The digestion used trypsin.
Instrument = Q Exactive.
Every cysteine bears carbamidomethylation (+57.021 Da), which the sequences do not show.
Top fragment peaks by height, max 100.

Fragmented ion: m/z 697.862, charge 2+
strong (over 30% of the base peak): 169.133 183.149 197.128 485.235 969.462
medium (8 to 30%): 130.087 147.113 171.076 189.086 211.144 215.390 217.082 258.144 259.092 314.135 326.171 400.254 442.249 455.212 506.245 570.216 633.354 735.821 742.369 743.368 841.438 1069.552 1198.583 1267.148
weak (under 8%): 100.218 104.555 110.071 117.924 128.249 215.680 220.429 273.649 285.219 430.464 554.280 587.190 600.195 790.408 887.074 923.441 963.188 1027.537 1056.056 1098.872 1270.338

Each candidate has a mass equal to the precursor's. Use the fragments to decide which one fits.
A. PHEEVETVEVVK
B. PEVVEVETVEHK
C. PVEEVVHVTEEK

Answer: C
The b and y ions that match come to 1 for A, 6 for B and 11 for C.

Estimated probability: 99%
Fragment ions: imm. H at 110.071, y(1)-NH3+ at 130.087, y(1)+ at 147.113, a(2)+ at 169.133, b(2)+ at 197.128, y(2)-H2O+ at 258.144, b(3)+ at 326.171, b(4)+ at 455.212, y(4)+ at 506.245, b(5)+ at 554.280, y(6)+ at 742.369, b(7)+ at 790.408, y(7)+ at 841.438, y(9)+ at 1069.552, y(10)+ at 1198.583